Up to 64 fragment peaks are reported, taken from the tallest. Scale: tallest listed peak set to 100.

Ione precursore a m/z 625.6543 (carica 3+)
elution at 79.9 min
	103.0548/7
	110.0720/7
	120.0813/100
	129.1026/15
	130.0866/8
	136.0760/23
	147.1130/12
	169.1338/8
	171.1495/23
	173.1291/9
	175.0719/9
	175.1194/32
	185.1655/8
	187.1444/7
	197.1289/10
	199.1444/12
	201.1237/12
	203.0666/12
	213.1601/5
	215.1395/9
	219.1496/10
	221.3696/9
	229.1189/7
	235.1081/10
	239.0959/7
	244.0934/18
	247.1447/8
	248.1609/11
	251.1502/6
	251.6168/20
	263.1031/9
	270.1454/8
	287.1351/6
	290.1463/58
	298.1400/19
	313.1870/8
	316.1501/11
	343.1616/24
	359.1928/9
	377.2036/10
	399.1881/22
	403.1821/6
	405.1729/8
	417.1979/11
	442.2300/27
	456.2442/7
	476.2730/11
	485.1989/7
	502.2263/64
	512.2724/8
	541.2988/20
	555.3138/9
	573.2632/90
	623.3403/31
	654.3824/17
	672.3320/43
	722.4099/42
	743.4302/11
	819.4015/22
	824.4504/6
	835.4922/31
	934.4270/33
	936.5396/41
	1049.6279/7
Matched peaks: 120.0813: Imm-F | 171.1495: a2 | 173.1291: int(LS-CO) | 175.1194: y1 | 185.1655: int(VL-CO) | 199.1444: b2 | 201.1237: int(LS) | 213.1601: int(VL) | 219.1496: int(FV-CO) | 229.1189: int(EV) | 235.1081: int(DF-CO) | 244.0934: int(NE) | 247.1447: int(FV) | 251.6168: y4^2 | 263.1031: int(DF) | 287.1351: y5^2 | 290.1463: y2 | 298.1400: int(TVD-H2O) | 313.1870: b3 | 316.1501: int(TVD) | 343.1616: int(VNE) | 403.1821: int(STVD) | 405.1729: y3 | 442.2300: b4 | 456.2442: int(NEVL) | 485.1989: y4-NH3 | 502.2263: y4 | 541.2988: b5 | 573.2632: y5 | 654.3824: b6 | 672.3320: y6 | 819.4015: y7 | 824.4504: b8-H2O | 934.4270: y8
Possible peptides:
- VVNEVLSTVDFVAPDDR (99%)
Monoisotopic mass: 1873.9422 Da; Error: -0.6 ppm; Cleavages seen: 13 of 16; Organism: Homo sapiens; Measured neutral mass: 1873.941 Da; Order not fixed by the main ion series: S7-V9

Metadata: The sample material stems from Homo sapiens. Sample details: material: bladder tissue; method: LC-MS/MS, Q Exactive HF. enzyme=trypsin. Fragmentation type: HCD.